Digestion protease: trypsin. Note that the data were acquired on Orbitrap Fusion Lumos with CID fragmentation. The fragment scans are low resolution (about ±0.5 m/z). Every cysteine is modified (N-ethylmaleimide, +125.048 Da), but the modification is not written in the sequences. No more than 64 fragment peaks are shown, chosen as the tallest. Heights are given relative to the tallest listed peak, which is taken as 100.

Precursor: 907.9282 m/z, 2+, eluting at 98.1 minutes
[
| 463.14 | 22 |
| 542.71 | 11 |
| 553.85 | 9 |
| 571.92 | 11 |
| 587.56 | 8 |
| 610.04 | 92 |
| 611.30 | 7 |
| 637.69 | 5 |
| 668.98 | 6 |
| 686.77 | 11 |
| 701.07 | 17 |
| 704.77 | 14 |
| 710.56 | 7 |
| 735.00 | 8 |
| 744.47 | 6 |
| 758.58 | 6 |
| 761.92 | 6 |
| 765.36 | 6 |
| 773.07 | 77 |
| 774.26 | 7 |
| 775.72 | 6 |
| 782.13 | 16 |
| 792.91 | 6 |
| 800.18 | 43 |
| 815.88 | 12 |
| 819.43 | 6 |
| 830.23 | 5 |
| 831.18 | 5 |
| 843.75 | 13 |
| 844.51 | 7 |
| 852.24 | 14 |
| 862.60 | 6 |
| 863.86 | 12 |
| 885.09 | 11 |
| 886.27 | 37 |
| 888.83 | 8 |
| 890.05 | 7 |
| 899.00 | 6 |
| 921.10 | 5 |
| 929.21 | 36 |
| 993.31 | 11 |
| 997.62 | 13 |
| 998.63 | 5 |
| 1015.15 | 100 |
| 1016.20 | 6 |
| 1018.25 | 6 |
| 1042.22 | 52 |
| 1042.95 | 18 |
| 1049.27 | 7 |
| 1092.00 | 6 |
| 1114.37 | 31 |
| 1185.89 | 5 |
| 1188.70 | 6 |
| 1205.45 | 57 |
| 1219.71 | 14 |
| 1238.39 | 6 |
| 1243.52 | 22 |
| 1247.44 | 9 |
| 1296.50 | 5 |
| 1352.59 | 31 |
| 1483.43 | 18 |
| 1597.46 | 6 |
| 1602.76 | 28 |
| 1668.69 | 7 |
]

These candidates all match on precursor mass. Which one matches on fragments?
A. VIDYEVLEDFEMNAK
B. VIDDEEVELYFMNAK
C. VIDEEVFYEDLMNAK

Candidate B: VIDDEEVELYFMNAK. The b and y ion matches total 7 for A, 20 for B and 7 for C.

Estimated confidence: confident
Fragment matches:
* 463.14 = y4+
* 553.85 = b5-H2O+
* 571.92 = b5+
* 610.04 = y5+
* 686.77 = y11++
* 701.07 = b6+
* 773.07 = y6+
* 774.26 = y6+ iso1
* 782.13 = b7-H2O+
* 800.18 = b7+
* 886.27 = y7+
* 929.21 = b8+
* 1015.15 = y8+
* 1016.20 = y8+ iso1
* 1042.22 = b9+
* 1114.37 = y9+
* 1205.45 = b10+
* 1243.52 = y10+
* 1352.59 = b11+
* 1483.43 = b12+
* 1597.46 = b13+
* 1602.76 = y13+
* 1668.69 = b14+